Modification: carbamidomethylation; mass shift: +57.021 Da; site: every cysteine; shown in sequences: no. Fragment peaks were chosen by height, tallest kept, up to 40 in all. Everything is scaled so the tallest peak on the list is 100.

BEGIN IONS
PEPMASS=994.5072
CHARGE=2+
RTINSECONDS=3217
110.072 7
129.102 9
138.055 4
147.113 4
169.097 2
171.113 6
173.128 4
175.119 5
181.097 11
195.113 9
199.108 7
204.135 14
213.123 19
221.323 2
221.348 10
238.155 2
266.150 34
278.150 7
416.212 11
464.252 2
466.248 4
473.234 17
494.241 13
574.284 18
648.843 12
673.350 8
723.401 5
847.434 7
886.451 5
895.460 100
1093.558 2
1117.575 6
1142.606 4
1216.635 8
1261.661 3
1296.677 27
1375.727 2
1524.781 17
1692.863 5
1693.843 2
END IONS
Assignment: PTPPAPMPGPTTGLVTGPDGK
Reliability: firm, 99%
Modifications: none
Chemical formula: C88H142N22O28S
Matched intensity: 79%
Backbone bonds with an ion: 11 of 20
Observed mass: 1987.000 Da
Fragment ions:
- y1 +K, 147.113
- y2 +G, 204.135
- y4 +PD, 416.212
- y5 +G, 473.234
- y6 +T, 574.284
- y7 +V, 673.350
- y12, 1142.606
- y14 +PG, 1296.677
- y14 2+, 648.843
- y16 +PM, 1524.781
- y18 +PA, 1692.863
- y19 2+ +P, 895.460
- b2 +PT, 199.108
- b5 +PPA, 464.252
- y1-H2O, 129.102
- y19-H2O 2+, 886.451
- b2-H2O, 181.097
- b3-H2O, 278.150
- a2, 171.113
- PA internal, 169.097
- PP internal, 195.113
- PPA internal, 266.150
- PPAPM internal, 494.241

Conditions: Sample source (organism): Homo sapiens. The sample: material: kidney tissue; method: LC-MS/MS, Q Exactive HF. The fragmentation method was HCD.